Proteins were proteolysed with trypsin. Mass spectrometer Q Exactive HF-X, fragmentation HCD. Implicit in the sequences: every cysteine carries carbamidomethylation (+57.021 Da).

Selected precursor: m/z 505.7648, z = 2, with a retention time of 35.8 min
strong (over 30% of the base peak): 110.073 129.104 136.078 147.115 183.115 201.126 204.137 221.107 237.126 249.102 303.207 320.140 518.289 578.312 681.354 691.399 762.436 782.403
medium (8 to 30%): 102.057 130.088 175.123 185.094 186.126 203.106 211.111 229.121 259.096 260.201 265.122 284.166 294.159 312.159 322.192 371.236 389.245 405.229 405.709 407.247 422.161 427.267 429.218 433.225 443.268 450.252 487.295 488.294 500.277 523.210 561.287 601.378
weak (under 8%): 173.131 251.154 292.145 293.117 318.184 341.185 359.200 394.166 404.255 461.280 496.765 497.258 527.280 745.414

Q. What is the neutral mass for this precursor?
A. Neutral mass: 1009.515 Da; formula: (m/z − 1.00728) × 2.

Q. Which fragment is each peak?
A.
m/z 102.06: a1
m/z 129.10: y1-H2O
m/z 130.09: y1-NH3
m/z 136.08: Imm-Y
m/z 147.12: y1
m/z 201.13: a2
m/z 211.11: b2-H2O
m/z 229.12: b2
m/z 260.20: y2
m/z 312.16: b3-H2O
m/z 341.19: y5(2+)
m/z 371.24: y3-H2O
m/z 389.25: y3
m/z 394.17: int(TYE)
m/z 422.16: int(YEE)
m/z 500.28: y4-H2O
m/z 518.29: y4
m/z 523.21: int(TYEE)
m/z 681.35: y5
m/z 782.40: y6

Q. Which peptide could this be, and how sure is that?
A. EVTYEELK - 90%
Looks chimeric with: (pyro)-QHALQQFR, 2+, precursor 505.76. Ions: y1 175.12, b2 249.10, b3 320.14, y2 322.19, b4 433.23, y3 450.25, b5 561.29, y4 578.31, y5 691.40, y6 762.44